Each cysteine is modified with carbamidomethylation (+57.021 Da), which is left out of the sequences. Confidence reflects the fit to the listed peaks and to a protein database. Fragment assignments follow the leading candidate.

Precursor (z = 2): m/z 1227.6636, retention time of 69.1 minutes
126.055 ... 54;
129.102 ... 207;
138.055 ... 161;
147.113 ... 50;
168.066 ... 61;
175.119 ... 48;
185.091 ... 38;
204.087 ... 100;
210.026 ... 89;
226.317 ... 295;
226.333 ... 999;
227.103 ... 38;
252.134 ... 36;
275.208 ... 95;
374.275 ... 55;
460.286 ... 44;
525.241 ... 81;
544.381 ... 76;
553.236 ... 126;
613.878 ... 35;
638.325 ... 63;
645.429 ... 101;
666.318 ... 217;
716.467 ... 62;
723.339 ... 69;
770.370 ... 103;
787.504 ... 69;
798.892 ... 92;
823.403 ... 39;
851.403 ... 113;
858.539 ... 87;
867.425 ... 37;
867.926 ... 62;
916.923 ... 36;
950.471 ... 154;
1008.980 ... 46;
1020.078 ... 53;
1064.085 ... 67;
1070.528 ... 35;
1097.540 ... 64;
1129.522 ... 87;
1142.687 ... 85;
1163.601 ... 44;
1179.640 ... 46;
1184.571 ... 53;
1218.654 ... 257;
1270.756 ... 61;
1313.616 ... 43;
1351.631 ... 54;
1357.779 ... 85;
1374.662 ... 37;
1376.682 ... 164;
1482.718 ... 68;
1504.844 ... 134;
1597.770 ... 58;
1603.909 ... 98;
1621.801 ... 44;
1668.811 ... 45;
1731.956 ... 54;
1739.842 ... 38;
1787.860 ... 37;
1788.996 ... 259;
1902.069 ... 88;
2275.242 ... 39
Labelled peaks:
147.113: y1 +K
275.208: y2 +K
374.275: y3 +V
544.381: y5 +GL
645.429: y6 +T
716.467: y7 +A
787.504: y8 +A
858.539: y9 +A
1142.687: y12 +GNI
1270.756: y14 +GA
1357.779: y15 +S
1504.844: y16 +F
1603.909: y17 +V
1731.956: y19 +GA
1788.996: y20 +G
1902.069: y21 +L
1020.078: y22 2+ +H
553.236: b5
666.318: b6 +L
723.339: b7 +G
851.403: b9 +GA
950.471: b10 +V
1097.540: b11 +F
1184.571: b12 +S
798.892: b17 2+
129.102: y1-H2O
1351.631: b15-H2O
525.241: a5
638.325: a6
823.403: a9
1218.654: parent-H2O 2+
Best candidate: EQASHLGGAVFSGAGNIAAATGLVKK [firm]
Cleavages seen: 17 of 25
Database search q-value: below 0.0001
Source protein: Beta-synuclein (Sncb, Q63754)
Measured neutral mass: 2453.313 Da

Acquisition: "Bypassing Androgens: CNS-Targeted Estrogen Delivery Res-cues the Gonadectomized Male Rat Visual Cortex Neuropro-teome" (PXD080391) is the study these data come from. Organism: Rattus norvegicus. Recorded for this sample: strain: Brown Norway; material: visual cortex. For digestion, trypsin was used. Source instrument: Orbitrap Exploris 480.